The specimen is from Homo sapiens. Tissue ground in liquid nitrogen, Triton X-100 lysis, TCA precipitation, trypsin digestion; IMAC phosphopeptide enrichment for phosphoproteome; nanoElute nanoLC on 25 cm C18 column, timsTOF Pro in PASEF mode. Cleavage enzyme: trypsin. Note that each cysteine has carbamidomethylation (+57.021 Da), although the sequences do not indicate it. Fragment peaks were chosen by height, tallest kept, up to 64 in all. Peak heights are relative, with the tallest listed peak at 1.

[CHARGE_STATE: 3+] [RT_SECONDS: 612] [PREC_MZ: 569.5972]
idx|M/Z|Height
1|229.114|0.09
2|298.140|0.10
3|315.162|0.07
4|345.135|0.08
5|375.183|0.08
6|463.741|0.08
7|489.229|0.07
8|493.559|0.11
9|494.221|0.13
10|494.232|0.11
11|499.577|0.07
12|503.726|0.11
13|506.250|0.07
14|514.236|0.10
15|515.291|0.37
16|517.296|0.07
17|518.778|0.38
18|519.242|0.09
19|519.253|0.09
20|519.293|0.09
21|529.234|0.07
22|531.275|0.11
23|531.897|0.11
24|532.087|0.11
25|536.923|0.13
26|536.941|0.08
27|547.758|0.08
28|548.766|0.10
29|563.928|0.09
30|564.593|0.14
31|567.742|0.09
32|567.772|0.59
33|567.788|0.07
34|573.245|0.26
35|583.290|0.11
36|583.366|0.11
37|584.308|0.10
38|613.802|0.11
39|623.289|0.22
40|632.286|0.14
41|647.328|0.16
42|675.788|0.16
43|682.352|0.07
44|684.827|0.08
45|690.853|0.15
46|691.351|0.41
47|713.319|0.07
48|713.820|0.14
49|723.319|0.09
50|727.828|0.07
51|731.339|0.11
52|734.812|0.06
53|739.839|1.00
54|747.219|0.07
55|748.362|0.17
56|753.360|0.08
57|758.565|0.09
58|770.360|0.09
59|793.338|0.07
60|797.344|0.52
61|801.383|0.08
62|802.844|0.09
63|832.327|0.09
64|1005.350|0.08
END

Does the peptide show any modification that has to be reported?
Yes. To report: phosphorylation on T10.

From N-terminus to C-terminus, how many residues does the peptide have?
14 amino acid residues.

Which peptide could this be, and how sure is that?
1. LDSQEPGRQT(+79.97)PDRK	99%

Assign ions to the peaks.
515.291 = y4, 519.253 = y8++, 567.772 = y9++, 632.286 = y10++, 739.839 = y12++, 493.559 = y12+++, 797.344 = y13++, 229.114 = b2, 573.245 = b5, 506.250 = b9++, 518.778 = y9-H3PO4++, 623.289 = y10-H2O++, 647.328 = y11-H3PO4++, 690.853 = y12-H3PO4++, 731.339 = y12-NH3++, 748.362 = y13-H3PO4++, 298.140 = b3-H2O, 547.758 = b10-H3PO4++, 536.941 = precursor-H3PO4+++, 563.928 = precursor-NH3+++